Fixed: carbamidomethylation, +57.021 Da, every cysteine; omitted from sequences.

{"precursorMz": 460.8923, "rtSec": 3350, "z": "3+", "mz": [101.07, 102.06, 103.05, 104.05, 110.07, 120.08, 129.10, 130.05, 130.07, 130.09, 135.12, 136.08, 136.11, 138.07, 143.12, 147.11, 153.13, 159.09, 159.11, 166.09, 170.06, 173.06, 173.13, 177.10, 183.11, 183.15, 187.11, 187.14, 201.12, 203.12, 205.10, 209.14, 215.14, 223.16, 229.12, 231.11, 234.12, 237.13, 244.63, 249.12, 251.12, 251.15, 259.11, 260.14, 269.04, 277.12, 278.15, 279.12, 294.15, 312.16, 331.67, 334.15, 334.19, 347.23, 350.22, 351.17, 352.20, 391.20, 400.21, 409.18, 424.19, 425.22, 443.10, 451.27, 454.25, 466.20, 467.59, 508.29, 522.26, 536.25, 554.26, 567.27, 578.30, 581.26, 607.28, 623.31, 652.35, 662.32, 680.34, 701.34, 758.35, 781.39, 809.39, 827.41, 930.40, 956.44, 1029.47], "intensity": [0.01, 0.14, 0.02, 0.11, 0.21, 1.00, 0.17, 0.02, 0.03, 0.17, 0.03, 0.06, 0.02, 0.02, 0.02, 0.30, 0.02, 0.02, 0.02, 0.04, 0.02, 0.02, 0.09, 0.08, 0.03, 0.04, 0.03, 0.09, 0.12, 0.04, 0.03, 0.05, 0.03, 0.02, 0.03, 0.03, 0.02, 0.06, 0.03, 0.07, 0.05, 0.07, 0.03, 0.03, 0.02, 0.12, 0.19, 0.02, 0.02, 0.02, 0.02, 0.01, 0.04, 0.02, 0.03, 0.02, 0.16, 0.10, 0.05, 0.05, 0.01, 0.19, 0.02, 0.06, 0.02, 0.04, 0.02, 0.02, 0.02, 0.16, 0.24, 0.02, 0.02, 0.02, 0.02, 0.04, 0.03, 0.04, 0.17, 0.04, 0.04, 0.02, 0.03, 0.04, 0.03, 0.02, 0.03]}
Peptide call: TLHVGDGFEFMK (99%)
Mods: none
Formula: C63H93N15O18S
Monoisotopic mass: 1379.6544 Da
Mass error: +0.5 ppm
Cleavages seen: 10 of 11
Source protein: Spermidine synthase (SRM, P19623)
Residues: 150-161
Order taken from the database: T1-L2
Labelled peaks:
- 147.11: y1
- 278.15: y2
- 425.22: y3
- 554.26: y4
- 701.34: y5
- 351.17: y5++
- 758.35: y6
- 930.40: y8
- 1029.47: y9
- 215.14: b2
- 352.20: b3
- 451.27: b4
- 508.29: b5
- 623.31: b6
- 312.16: b6++
- 680.34: b7
- 827.41: b8
- 956.44: b9
- 129.10: y1-H2O
- 130.09: y1-NH3
- 260.14: y2-H2O
- 536.25: y4-H2O
- 334.19: b3-H2O
- 662.32: b7-H2O
- 331.67: b7-H2O++
- 809.39: b8-H2O
- 187.14: a2
- 173.06: GD internal
- 177.10: GF-CO internal
- 205.10: GF internal
- 209.14: HV-CO internal
- 223.16: LH-CO internal
- 237.13: HV internal
- 249.12: FE-CO internal
- 251.12: FM-CO internal
- 251.15: LH internal
- 259.11: FE-H2O internal
- 277.12: FE internal
- 279.12: FM internal
- 294.15: HVG internal
- 350.22: LHV internal
- 409.18: HVGD internal
- 424.19: FEF internal
- 102.06: imm. E
- 104.05: imm. M
- 110.07: imm. H
- 120.08: imm. F

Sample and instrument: Sample species: Homo sapiens. Lysis, acetone precipitation, two-step trypsin digestion, high-pH fractionation into 8 fractions, nano-LC (3 h gradient, C18) on an Orbitrap mass spectrometer, MaxQuant SILAC quantification. Experimental condition: run type: fraction series; material: primary fibroblasts, quiescent; genotype: mixed 1:1: Atg5 knockout and wild type with vector; method: SILAC 13C6 Arg/Lys heavy (wild type) vs light (Atg5-/-), high-pH fractionation, Q Exactive; silac mix: heavy wild type plus vector, light Atg5-/-; fraction: fraction 4. Acquired with HCD fragmentation.